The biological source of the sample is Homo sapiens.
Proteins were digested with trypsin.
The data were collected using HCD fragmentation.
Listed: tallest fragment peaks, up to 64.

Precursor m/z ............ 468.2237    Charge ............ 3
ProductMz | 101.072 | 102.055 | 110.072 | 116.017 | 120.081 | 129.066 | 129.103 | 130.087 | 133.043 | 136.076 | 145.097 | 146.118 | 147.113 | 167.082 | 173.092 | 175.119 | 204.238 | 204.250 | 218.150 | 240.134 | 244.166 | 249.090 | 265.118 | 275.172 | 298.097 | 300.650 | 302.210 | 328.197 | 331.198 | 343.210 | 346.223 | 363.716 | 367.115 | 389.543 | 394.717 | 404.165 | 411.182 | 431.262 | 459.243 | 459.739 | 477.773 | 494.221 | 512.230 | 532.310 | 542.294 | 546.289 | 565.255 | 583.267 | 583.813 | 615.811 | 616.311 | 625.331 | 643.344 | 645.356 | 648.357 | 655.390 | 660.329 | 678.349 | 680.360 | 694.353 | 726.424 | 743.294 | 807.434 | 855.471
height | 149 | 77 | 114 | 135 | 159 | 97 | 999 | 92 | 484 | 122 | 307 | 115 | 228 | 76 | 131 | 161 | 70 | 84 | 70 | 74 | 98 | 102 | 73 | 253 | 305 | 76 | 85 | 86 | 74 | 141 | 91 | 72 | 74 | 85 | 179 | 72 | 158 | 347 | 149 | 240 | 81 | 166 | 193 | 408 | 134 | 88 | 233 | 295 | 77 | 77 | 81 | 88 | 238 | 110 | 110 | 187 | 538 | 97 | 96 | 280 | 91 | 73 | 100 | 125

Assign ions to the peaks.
{"imm(Q)": 101.072, "imm(H)": 110.072, "y1-H2O": 129.103, "y1-NH3": 130.087, "a1": 133.043, "y1": 147.113, "y2": 218.150, "y3": 275.172, "b2": 298.097, "b3": 411.182, "y5": 431.262, "b4-H2O": 494.221, "b4": 512.230, "y6": 532.310, "b5-H2O": 565.255, "b5": 583.267, "y7-NH3": 643.344, "b6": 743.294}

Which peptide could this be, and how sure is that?
- C[Carbamidomethyl]HLTAC[Carbamidomethyl]QTGVGAK [99%]

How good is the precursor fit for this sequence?
Theory gives m/z 468.2237; the error is then 0.0 ppm.

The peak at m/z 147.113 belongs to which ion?
m/z 147.113 is due to y1, that is, the last residue (K), charge 1+.

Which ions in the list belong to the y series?
y1, y2, y3, y5 and y6.